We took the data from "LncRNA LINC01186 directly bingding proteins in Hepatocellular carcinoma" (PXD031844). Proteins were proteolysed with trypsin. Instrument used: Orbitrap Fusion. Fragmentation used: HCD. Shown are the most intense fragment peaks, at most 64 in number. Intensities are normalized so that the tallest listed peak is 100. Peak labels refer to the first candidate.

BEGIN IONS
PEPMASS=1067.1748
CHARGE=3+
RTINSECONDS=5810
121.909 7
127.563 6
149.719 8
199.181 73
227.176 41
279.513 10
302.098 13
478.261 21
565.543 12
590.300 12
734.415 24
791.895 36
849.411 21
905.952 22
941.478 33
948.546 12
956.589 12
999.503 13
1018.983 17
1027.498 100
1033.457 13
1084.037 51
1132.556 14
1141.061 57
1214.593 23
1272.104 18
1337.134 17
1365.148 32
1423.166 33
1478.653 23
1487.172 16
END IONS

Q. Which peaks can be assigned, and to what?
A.
  1027.498 y19++
  199.181 a2
  1141.061 y21++
  1084.037 y20++
  227.176 b2
  791.895 y14++
  941.478 y17++
  1365.148 y25++
  734.415 y6
  1478.653 y27-NH3++
  1214.593 y22++
  905.952 y16++
  478.261 y4
  849.411 y15++
  1272.104 y23++
  1018.983 y19-NH3++
  1487.172 y27++
  1132.556 y21-NH3++
  1033.457 b9
  302.098 internal EDG
  948.546 y8

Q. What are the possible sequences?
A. LLEDGEDFNLGDALDSSNSMQTIQKTTTR
P(correct): 0.99

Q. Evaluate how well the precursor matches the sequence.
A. The calculated m/z is 1067.1735, so the error is +1.2 ppm.

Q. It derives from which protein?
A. Keratin, type I cytoskeletal 18 (KRT18, P05783), residues 383 to 411.

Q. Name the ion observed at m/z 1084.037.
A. Assignment for m/z 1084.037: y20++, i.e. the last 20 residues (LGDALDSSNSMQTIQKTTTR), charge 2+.